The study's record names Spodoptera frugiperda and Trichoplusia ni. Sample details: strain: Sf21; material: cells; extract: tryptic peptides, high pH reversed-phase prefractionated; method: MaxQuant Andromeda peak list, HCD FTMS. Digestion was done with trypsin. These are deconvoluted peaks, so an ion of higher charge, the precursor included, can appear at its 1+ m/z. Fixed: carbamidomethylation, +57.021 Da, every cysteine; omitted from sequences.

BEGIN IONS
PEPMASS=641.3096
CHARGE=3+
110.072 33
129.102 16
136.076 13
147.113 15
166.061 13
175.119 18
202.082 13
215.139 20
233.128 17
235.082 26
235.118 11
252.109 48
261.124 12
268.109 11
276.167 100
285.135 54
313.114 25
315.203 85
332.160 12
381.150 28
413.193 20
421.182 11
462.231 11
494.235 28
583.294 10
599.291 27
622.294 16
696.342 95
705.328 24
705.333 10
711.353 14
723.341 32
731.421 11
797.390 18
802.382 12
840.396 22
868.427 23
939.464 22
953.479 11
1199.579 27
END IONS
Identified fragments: 276.167 is y2 | 696.342 is y6 | 252.109 is b2 | 110.072 is Imm-H | 723.341 is b6 | 494.235 is b4 | 381.150 is b3 | 599.291 is y5 | 1199.579 is y11 | 235.082 is b2-NH3 | 868.427 is y8 | 939.464 is y9 | 175.119 is y1 | 797.390 is y7 | 233.128 is PY-CO internal | 622.294 is b5 | 136.076 is Imm-Y | 802.382 is b7-H2O | 332.160 is PYA internal | 261.124 is PY internal | 421.182 is PHAD internal | 235.118 is PH internal | 462.231 is y4 | 705.333 is b6-H2O
Interpretation: NHELQTPYAATPHADTR
Confidence in the match: confident
Other possibilities: nothing close
Modifications: none
Elemental formula: C82H124N26O28
Mass error: -0.5 ppm
Share of listed intensity explained: 64%
Cleavages seen: 13 of 16
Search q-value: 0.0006
Observed mass: 1920.907 Da
Order not shown by the fragments: N1-H2, P7-Y8, A14-D15